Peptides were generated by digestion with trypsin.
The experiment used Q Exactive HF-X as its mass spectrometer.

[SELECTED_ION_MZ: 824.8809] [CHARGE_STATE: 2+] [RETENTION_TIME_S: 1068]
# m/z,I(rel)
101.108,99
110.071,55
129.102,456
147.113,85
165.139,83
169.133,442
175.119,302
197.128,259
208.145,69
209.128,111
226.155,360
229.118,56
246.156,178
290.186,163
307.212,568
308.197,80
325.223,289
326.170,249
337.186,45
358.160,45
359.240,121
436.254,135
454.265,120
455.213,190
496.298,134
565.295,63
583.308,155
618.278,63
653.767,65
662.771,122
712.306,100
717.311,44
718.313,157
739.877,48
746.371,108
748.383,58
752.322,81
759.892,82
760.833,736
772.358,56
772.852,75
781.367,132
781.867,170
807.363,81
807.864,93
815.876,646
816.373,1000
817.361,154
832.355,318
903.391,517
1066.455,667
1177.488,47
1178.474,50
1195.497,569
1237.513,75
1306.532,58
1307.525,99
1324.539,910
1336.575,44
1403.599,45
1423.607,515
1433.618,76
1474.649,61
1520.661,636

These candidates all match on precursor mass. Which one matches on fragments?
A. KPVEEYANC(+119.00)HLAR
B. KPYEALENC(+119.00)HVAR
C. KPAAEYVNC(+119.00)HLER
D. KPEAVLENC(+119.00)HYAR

A. b and y ion matches: 22 for A, 9 for B, 7 for C and 9 for D.

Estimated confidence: 0.90
Annotation: 816.373 = prec-NH3++; 1324.539 = y10; 760.833 = y12++; 1066.455 = y8; 815.876 = prec-H2O++; 1520.661 = y12; 1195.497 = y9; 307.212 = b3-H2O; 903.391 = y7; 1423.607 = y11; 169.133 = internal PV-CO; 226.155 = b2; 832.355 = y6; 175.119 = y1; 325.223 = b3; 197.128 = internal PV; 326.170 = internal PVE; 455.213 = internal PVEE; 246.156 = y2; 718.313 = y5; 583.308 = b5; 436.254 = b4-H2O; 496.298 = y4; 662.771 = y10++; 359.240 = y3; 454.265 = b4; 209.128 = b2-NH3; 746.371 = b6; 712.306 = y11++; 101.108 = a1; 752.322 = y12-NH3++; 308.197 = b3-NH3; 208.145 = b2-H2O; 653.767 = y10-H2O++; 565.295 = b5-H2O; 618.278 = internal PVEEY; 1474.649 = b12; 1306.532 = y10-H2O; 229.118 = internal VE; 110.071 = imm. H; 1178.474 = y9-NH3; 1177.488 = y9-H2O; 1403.599 = b11; 358.160 = internal VEE